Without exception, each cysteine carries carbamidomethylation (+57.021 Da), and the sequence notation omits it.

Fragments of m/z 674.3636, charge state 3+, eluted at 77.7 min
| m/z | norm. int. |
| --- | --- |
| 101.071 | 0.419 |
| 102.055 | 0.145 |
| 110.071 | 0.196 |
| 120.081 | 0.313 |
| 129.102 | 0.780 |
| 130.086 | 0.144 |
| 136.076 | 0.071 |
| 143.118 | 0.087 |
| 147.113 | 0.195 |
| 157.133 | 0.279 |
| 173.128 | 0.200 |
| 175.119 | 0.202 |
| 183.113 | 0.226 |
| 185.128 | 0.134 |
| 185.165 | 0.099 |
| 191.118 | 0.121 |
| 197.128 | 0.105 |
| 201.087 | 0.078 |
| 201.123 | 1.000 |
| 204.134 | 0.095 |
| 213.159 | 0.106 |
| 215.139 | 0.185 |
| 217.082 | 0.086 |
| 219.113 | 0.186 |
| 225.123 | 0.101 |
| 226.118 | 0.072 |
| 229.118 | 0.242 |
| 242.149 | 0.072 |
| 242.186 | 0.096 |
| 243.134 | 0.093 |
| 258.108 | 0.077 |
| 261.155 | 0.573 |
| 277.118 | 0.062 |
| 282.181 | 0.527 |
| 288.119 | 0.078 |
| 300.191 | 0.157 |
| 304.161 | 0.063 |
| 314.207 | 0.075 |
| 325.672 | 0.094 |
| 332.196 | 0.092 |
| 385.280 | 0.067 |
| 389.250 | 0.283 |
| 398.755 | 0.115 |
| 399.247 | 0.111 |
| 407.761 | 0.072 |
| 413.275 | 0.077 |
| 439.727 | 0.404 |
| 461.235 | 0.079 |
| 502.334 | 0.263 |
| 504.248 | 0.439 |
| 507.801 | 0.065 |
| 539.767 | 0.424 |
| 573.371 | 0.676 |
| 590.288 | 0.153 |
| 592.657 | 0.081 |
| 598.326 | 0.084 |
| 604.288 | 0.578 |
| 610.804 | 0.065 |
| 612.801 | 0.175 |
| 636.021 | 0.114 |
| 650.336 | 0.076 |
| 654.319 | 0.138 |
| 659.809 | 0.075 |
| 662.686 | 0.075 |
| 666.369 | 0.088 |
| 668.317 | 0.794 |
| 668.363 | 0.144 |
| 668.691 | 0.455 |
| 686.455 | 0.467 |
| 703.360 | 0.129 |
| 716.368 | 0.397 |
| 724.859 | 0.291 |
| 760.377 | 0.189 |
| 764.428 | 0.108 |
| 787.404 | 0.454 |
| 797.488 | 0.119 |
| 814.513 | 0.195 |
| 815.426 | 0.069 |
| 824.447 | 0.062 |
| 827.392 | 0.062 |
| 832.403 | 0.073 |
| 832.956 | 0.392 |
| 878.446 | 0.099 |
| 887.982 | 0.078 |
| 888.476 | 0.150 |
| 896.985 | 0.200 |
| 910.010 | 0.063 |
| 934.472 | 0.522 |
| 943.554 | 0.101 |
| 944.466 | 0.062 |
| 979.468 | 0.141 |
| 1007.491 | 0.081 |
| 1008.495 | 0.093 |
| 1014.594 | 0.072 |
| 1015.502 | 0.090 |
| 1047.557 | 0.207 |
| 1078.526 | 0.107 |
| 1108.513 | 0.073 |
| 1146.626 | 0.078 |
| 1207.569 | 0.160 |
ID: DLQHRLDEAEQIALKGGK - 0.50; alternatively DLQHRLDEAEQLALKGGK - 0.50
Observed mass: 2020.069 Da
Peak labels for the first candidate: 147.113 is y1, 204.134 is y2, 261.155 is y3, 389.250 is y4, 502.334 is y5, 573.371 is y6, 686.455 is y7, 814.513 is y8, 407.761 is y8 2+, 943.554 is y9, 1014.594 is y10, 507.801 is y10 2+, 764.428 is y14 2+, 832.956 is y15 2+, 896.985 is y16 2+, 598.326 is y16 3+, 636.021 is y17 3+, 229.118 is b2, 650.336 is b5, 325.672 is b5 2+, 878.446 is b7, 439.727 is b7 2+, 1007.491 is b8, 504.248 is b8 2+, 1078.526 is b9, 539.767 is b9 2+, 1207.569 is b10, 604.288 is b10 2+, 668.317 is b11 2+, 724.859 is b12 2+, 760.377 is b13 2+, 129.102 is y1-H2O, 130.086 is y1-NH3, 797.488 is y8-NH3, 399.247 is y8-NH3 2+, 824.447 is y15-NH3 2+, 887.982 is y16-H2O 2+, 888.476 is y16-NH3 2+, 659.809 is b11-NH3 2+, 201.123 is a2, 668.363 is precursor-H2O 3+, 668.691 is precursor-NH3 3+, 157.133 is int(IA-CO), 185.128 is int(IA), 201.087 is int(EA), 242.149 is int(LQ), 242.186 is int(LK), 258.108 is int(EQ), 101.071 is immonium Q, 102.055 is immonium E, 110.071 is immonium H, 1008.495 is b8 isotope

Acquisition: The sample was taken from Homo sapiens. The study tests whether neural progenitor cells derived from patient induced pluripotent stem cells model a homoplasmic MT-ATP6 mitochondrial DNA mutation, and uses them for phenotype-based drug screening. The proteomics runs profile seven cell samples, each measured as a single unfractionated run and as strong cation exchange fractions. Cleaved with trypsin. The data were collected using HCD fragmentation.